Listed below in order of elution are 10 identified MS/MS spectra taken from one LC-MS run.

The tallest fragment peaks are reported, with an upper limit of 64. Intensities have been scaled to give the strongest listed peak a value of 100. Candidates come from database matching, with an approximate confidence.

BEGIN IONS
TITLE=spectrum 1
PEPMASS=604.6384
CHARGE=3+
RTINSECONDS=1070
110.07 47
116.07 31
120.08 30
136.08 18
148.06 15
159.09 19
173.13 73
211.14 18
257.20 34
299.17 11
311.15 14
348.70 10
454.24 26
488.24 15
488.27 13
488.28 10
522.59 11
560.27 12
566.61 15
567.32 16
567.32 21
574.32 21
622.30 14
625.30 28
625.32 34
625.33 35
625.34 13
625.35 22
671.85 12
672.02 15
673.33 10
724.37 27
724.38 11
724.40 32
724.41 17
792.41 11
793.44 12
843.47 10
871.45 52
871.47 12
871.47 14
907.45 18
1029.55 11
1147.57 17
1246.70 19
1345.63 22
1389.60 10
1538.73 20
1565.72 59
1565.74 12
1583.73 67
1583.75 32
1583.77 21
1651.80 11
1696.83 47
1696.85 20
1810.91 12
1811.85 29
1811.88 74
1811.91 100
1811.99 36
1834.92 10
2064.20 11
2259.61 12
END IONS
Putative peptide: SPFRHVFWGSGSHTLP
Confidence: good
Could also be: none
Ions assigned:
110.07 imm(H)
116.07 y1
120.08 imm(F)
159.09 imm(W)
211.14 y2-H2O
488.27 b4
625.33 b5
673.33 b12++
724.40 b6
792.41 b14++
843.47 a7
871.45 b7
1345.63 b12
1565.74 b14-H2O
1583.75 b14
1696.83 b15
1811.91 p

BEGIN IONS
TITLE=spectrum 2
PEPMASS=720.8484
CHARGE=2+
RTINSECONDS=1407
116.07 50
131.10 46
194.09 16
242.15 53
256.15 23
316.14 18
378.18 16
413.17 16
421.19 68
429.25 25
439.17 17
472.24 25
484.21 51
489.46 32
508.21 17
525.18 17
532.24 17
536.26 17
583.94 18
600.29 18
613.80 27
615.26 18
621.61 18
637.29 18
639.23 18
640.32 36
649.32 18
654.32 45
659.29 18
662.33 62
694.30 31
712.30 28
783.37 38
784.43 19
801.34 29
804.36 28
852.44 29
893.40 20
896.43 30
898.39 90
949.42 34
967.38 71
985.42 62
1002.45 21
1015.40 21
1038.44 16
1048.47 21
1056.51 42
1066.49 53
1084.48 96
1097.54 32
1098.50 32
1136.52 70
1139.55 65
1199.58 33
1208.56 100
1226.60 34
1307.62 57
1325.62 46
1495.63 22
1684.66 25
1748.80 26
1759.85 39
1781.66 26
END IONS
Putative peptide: LQPWHSFGADSVP
Confidence: firm
Could also be: none
Ions assigned:
116.07 y1
242.15 b2
600.29 y11++
613.80 b11++
654.32 b12-H2O++
662.33 b5
896.43 b7
898.39 y9-H2O
1084.48 y10-H2O
1139.55 b10
1199.58 y11
1208.56 b11-H2O
1226.60 b11
1307.62 b12-H2O
1325.62 b12

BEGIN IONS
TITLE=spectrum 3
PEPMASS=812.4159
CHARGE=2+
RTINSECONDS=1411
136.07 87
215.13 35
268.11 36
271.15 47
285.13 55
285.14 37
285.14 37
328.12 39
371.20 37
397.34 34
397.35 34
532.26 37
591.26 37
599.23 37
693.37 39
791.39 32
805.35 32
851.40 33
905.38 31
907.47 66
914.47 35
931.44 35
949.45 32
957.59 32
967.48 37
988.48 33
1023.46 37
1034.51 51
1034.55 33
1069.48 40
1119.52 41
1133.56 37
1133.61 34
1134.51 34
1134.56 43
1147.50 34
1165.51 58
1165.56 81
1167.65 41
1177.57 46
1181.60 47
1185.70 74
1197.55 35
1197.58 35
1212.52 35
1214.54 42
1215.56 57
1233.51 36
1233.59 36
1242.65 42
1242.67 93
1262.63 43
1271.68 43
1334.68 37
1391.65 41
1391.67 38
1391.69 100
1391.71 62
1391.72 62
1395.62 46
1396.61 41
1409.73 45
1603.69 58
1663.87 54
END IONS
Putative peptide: ITEVFSDRADLSGIT
Confidence: good
Could also be: none
Ions assigned:
215.13 b2
931.44 b8-NH3
1034.51 y10
1134.56 b10
1181.60 y11
1262.63 y12-H2O
1334.68 b12
1391.69 b13
1409.73 y13

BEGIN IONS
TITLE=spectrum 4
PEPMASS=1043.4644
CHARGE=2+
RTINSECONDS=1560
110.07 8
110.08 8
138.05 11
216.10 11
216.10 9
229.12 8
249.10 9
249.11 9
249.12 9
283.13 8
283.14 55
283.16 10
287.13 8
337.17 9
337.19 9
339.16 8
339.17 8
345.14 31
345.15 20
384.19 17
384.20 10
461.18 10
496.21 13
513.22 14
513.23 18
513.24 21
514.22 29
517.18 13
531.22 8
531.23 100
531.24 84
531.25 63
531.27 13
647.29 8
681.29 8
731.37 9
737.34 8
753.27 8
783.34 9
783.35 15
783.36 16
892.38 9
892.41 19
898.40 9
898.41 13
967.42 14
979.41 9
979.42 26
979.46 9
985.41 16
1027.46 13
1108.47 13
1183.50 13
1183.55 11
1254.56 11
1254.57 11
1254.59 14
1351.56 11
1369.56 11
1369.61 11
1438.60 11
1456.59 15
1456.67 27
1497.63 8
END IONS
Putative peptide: DDLQPWHSFGADSVPANTE
Confidence: good
Could also be: none
Ions assigned:
110.07 imm(H)
249.11 y2
283.14 int(PAN)
287.13 int(ANT)
345.14 y3-H2O
384.19 int(PANT)
513.23 y5-H2O
514.22 y5-NH3
531.24 y5
737.34 b6-H2O
892.41 b7
979.42 b8
1108.47 b9-H2O
1183.50 b10
1254.56 b11
1351.56 b12-H2O
1369.56 b12
1438.60 b13-H2O
1456.59 b13

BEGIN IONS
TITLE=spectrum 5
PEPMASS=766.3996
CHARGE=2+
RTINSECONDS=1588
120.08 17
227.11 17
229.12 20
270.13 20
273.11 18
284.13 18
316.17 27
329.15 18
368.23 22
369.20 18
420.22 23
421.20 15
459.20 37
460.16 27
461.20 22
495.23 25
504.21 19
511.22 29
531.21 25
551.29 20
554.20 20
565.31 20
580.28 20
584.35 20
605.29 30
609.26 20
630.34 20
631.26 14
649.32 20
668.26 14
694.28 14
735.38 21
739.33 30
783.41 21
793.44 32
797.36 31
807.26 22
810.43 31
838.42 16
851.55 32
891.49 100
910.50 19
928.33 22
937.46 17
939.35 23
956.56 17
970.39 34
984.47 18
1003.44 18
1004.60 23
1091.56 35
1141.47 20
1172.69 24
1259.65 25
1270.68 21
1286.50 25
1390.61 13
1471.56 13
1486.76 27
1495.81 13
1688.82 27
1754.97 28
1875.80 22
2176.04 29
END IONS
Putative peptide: ANSPASLVGLRFGDQ
Confidence: good
Could also be: none
Ions assigned:
273.11 b3
511.22 b6-NH3
605.29 y5-NH3
630.34 y12++
735.38 y6
891.49 y8
910.50 b10
1091.56 y10
1259.65 y12
1270.68 b13

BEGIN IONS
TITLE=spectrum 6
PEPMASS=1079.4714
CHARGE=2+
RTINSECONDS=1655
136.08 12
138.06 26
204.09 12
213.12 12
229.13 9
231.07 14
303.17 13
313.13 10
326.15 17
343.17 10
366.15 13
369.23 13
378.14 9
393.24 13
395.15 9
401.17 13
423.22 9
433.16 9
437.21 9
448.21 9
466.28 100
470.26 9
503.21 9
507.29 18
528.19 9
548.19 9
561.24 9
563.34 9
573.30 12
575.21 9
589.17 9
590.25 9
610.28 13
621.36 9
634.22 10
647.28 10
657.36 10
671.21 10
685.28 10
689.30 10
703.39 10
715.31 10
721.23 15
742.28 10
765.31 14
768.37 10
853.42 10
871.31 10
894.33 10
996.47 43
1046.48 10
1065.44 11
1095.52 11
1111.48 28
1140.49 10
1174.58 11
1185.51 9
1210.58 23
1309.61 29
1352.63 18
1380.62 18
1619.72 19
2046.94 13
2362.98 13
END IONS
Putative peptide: DDFDLGDAVVDGENDDPRPP
Confidence: good
Could also be: none
Ions assigned:
213.12 y2
231.07 b2
369.23 y3
378.14 b3
401.17 int(DLGD)
466.28 y4
768.37 y15-NH3++
996.47 y9
1111.48 y10
1210.58 y11
1309.61 y12
1380.62 y13

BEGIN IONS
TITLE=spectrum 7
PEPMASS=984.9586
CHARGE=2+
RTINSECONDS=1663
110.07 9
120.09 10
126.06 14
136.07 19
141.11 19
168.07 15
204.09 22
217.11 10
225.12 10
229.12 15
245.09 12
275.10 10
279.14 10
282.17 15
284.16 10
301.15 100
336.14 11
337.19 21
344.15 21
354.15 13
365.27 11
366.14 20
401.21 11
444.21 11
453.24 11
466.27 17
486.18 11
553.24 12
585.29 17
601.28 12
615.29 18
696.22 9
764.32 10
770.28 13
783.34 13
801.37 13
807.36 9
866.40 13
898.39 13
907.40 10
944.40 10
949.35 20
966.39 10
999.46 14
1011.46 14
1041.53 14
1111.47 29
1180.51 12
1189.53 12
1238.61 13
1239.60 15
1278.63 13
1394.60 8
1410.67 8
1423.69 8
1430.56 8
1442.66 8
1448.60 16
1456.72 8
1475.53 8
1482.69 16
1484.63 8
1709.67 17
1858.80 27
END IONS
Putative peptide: LDDLQPWHSFGADSVPAN
Confidence: good
Could also be: none
Ions assigned:
204.09 y2
229.12 b2
301.15 y3
344.15 b3
585.29 b5
1239.60 b10
1278.63 b11-H2O
1482.69 b13

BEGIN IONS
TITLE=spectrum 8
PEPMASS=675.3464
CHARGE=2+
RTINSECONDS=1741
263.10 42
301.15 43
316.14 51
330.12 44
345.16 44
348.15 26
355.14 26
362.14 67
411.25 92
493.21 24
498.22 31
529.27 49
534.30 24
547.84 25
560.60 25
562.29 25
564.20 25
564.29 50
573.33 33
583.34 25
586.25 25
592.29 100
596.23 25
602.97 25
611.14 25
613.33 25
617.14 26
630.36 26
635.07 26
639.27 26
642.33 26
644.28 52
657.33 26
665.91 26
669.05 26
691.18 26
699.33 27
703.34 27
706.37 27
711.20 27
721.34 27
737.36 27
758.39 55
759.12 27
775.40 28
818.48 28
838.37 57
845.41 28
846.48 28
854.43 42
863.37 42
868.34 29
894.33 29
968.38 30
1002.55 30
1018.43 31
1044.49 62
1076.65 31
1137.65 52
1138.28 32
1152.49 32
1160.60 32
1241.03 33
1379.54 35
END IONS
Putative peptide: IDYTVPTVIAEE
Confidence: good
Could also be: none
Ions assigned:
592.29 b5
758.39 y7
1002.55 b9

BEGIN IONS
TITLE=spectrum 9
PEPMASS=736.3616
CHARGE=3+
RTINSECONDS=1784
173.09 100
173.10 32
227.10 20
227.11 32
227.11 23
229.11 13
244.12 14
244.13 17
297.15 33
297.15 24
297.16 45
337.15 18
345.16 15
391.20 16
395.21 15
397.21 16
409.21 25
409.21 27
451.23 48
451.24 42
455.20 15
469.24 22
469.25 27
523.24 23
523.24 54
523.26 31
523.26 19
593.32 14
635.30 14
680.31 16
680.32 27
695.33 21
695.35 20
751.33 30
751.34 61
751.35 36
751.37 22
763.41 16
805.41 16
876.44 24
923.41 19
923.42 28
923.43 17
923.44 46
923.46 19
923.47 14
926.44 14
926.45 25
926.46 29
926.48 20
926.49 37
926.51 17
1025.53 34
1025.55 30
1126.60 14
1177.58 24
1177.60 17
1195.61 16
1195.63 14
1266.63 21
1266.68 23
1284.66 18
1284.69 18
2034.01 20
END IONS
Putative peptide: [Gln->pyro-Glu]-QPLSPEKYVTSAPMPEPQAPG
Confidence: firm
Could also be: none
Ions assigned:
173.09 y2
244.13 y3
297.16 int(PQA)
391.20 b4-H2O
409.21 b4
451.23 int(YVTS)
455.20 int(PMPE)
469.24 y5
523.26 int(PEPQA)
635.30 b6
680.31 int(PMPEPQ)
695.33 y7
763.41 b7
805.41 b15++
923.43 y9
926.46 b8
1025.53 b9
1126.60 b10
1195.61 b11-H2O
1266.63 b12-H2O
1284.66 b12

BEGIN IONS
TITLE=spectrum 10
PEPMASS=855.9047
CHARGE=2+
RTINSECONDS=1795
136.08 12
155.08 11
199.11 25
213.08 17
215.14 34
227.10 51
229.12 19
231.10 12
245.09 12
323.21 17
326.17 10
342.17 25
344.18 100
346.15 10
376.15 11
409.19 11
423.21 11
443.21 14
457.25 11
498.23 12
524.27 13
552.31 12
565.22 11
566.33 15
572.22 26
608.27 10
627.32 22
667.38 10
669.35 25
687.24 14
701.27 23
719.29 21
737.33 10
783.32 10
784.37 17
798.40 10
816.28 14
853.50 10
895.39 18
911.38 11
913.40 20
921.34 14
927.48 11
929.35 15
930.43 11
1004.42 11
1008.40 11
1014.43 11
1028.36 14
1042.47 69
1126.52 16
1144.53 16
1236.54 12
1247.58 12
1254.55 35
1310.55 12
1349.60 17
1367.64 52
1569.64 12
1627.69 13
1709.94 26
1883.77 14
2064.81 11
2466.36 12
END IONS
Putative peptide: LIDPESEEEPDLPEV
Confidence: good
Could also be: none
Ions assigned:
229.12 y2-H2O
326.17 y3-H2O
344.18 y3
572.22 int(PESEE)
669.35 y6
701.27 int(PESEEE)
784.37 b7
798.40 y7
895.39 b8-H2O
1042.47 b9
1236.54 b11-H2O
1254.55 b11
1349.60 b12-H2O
1367.64 b12

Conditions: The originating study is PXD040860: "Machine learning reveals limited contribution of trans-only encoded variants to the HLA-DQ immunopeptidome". Sample species: Homo sapiens. Peptides analyzed as is, no protease digest. Which instrument? TripleTOF 5600.